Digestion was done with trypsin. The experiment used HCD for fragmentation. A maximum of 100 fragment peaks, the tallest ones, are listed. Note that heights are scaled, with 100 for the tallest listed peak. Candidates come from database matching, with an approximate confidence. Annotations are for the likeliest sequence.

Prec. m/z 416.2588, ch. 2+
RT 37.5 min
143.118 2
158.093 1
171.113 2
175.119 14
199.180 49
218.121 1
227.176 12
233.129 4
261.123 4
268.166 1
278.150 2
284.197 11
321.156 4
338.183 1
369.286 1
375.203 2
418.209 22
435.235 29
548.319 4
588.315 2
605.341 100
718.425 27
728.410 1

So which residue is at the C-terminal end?
R (arginine).

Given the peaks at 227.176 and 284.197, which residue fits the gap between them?
The spacing of 57.021 matches glycine (G), whose residue mass is 57.021.

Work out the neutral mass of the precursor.
In daltons, 830.503, from (m/z − 1.00728) × 2.

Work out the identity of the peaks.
{"175.119": "y1", "338.183": "y2", "435.235": "y3", "548.319": "y4", "605.341": "y5", "718.425": "y6", "227.176": "b2", "284.197": "b3", "158.093": "y1-NH3", "321.156": "y2-NH3", "418.209": "y3-NH3", "588.315": "y5-NH3", "199.180": "a2", "143.118": "int(LG-CO)", "171.113": "int(LG)", "233.129": "int(PY-CO)", "261.123": "int(PY)", "268.166": "int(GLP)"}

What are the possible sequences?
  LLGLPYR [confident, 99%]

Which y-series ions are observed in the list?
y1, y2, y3, y4, y5 and y6.

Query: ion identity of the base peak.
What appears at m/z 605.341 is y5, namely the last 5 residues (GLPYR), charge 1+.

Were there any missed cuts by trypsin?
Zero missed sites.

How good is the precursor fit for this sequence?
Theory gives m/z 416.2580; the error is then +1.9 ppm.